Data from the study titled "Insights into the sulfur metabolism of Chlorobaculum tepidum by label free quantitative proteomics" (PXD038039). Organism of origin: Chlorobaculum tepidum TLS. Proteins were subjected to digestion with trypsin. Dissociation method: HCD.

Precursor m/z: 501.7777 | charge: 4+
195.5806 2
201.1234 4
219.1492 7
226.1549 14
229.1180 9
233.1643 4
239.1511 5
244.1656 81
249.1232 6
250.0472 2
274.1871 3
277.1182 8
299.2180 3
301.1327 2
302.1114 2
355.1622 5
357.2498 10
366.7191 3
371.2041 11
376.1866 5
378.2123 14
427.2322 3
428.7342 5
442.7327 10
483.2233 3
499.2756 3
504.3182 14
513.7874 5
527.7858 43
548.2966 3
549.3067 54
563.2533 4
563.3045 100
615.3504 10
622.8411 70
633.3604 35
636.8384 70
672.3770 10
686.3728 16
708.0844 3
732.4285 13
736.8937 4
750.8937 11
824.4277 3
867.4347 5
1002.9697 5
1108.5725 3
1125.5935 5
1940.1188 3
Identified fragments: y2+ (244.1656), y3+ (357.2498), y4+ (504.3182), y5+ (633.3604), y6+ (732.4285), y6++ (366.7191), b3+ (371.2041), b6++ (378.2123), b7++ (442.7327), b8++ (499.2756), b9++ (527.7858), b10+ (1125.5935), b10++ (563.3045), b11++ (636.8384), b12++ (686.3728), b13++ (750.8937), b14++ (824.4277), y2-H2O+ (226.1549), y5-H2O+ (615.3504), b2-NH3+ (239.1511), b7-NH3+ (867.4347), b10-NH3+ (1108.5725), int(DI-CO) (201.1234), int(DI) (229.1180), int(EF-CO) (249.1232), int(EF) (277.1182), int(FVE) (376.1866)
Matches:
1. VRDIRDELGAFVEFLPK (firm)
Modifications: none
Formula: C92H146N24O26
Backbone bonds with an ion: 11 of 16
Protein match: Polyribonucleotide nucleotidyltransferase (pnp, Q8KBY3)
Residues: 646-662
Species: Chlorobaculum tepidum
Observed mass: 2003.082 Da